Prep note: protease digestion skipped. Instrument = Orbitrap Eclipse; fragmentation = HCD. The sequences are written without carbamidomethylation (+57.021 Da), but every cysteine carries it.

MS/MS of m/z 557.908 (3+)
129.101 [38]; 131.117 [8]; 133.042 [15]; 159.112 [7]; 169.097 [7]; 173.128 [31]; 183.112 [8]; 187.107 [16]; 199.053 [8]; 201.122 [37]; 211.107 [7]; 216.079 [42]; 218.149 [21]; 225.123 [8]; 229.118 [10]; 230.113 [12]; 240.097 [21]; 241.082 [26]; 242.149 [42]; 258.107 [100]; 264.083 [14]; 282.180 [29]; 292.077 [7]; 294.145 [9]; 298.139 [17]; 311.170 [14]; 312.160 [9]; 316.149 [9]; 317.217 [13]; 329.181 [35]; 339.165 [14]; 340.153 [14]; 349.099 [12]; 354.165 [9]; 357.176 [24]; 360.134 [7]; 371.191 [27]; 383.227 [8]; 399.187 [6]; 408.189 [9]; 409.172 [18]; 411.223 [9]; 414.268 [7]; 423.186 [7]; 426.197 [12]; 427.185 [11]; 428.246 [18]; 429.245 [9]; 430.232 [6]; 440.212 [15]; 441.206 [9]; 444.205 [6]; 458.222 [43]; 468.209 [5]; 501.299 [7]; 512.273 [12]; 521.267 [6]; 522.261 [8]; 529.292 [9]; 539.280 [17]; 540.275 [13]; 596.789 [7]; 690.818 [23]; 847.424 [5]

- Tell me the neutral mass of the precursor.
  Taking the proton mass 1.00728 off the m/z and then multiplying by 3 gives 1670.702 Da.

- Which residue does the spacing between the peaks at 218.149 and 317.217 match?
  The gap equals 99.068 and corresponds to valine (V), which has a residue mass of 99.068.

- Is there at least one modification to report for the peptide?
  Nope.

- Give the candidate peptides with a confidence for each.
  CMGMCGKSCVSPVKA
Confidence in the match: almost certain, 99%
Competing matches: none

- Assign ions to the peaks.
  a1 = 133.04 | y3^2 = 159.11 | y2-NH3 = 201.12 | y2 = 218.15 | y5-H2O^2 = 242.15 | a2 = 264.08 | b2 = 292.08 | y3 = 317.22 | b3 = 349.10 | internal VSPV = 383.23 | y4 = 414.27 | y5 = 501.30 | y11^2 = 596.79 | y13^2 = 690.82 | y8 = 847.42

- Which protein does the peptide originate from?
  Antileukoproteinase (SLPI, P03973), residues 118 to 132.

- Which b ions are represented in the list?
  b2 and b3.

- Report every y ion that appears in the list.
  y2, y3, y4, y5, y8, y11 and y13.

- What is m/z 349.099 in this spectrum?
  m/z 349.099, ion b3, the first 3 residues (CMG), charge 1+.